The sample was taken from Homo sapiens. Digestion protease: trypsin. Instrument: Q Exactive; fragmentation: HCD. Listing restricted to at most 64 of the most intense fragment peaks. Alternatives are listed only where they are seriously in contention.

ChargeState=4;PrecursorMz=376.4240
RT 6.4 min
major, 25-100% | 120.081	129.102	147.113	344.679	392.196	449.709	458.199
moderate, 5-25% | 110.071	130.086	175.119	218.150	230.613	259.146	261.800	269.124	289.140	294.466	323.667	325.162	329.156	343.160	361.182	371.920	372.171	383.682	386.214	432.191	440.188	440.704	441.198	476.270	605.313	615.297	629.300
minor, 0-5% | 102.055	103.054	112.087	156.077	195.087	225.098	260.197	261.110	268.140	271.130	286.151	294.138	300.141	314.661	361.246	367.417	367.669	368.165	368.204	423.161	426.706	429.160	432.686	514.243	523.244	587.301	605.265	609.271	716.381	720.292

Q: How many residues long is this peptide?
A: Its length is 12 residues.

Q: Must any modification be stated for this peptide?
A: Yes, list deamidation on N6.

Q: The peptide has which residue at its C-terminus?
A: Arginine, symbol R.

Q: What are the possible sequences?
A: ERGDFN[Deamidated]HERGER
Estimated confidence: 0.99
Competing matches: -

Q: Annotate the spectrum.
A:
102.055: a1
110.071: immonium H
112.087: immonium R-17
120.081: immonium F
175.119: y1
259.146: y4(2+)
261.800: y6(3+)
268.140: b2-18
269.124: b2-17
286.151: b2
300.141: y7(3+)
314.661: y5-18(2+)
323.667: y5(2+)
325.162: b3-18
329.156: int. RGD
361.182: y3
371.920: parent-18(4+)
372.171: parent-18(4+) iso1
383.682: y6-17(2+)
392.196: y6(2+)
440.188: b4-18
440.704: y7-18(2+)
441.198: y7-17(2+)
449.709: y7(2+)
458.199: b4
514.243: y8-18(2+)
523.244: y8(2+)
605.265: b5
609.271: y10(2+)
629.300: y5-17
720.292: b6